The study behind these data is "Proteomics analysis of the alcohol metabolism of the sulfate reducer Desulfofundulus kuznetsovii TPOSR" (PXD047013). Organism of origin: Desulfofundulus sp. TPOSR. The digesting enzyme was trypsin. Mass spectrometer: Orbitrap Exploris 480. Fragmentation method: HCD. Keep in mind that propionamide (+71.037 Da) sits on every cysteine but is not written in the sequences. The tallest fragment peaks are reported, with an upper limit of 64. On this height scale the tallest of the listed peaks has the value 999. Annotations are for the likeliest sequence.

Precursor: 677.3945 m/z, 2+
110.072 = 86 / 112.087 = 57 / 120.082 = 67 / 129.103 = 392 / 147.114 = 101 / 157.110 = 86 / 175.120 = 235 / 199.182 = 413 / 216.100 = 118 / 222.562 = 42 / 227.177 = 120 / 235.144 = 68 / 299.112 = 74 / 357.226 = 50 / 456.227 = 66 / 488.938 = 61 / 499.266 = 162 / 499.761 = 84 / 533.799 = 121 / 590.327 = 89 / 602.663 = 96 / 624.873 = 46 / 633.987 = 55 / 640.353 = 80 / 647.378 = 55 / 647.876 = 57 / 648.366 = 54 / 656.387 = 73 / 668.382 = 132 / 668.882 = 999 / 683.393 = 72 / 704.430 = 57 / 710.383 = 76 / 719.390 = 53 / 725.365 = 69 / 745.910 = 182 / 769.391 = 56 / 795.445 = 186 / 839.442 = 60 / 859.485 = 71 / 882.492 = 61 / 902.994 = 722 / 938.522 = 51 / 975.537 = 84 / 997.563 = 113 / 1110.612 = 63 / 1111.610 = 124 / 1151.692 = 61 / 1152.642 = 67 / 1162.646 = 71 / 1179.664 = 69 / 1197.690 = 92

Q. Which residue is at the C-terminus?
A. R, arginine.

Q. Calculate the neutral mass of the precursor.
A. A neutral mass of 1352.774 Da follows from (m/z − 1.00728) × 2.

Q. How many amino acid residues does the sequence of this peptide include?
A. The peptide is 11 residues long.

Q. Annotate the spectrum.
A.
mz,ion
110.072,imm H
112.087,imm R-NH3
120.082,imm F
157.110,y1-H2O
175.120,y1
357.226,b3
533.799,b9++
590.327,b10++
668.382,precursor-H2O++
668.882,precursor-NH3++
704.430,b6
882.492,y7-H2O
938.522,b8
997.563,y8
1162.646,b10-NH3
1179.664,b10
1197.690,y10

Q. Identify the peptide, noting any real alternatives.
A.
* RLSPHISFQIR (0.98)

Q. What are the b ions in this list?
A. b3, b6, b8, b9 and b10.

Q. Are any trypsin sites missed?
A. Cleavage did not occur after R1; the total is 1.

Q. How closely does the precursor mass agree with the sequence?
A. The expected m/z is 677.3911, making the error +5.0 ppm.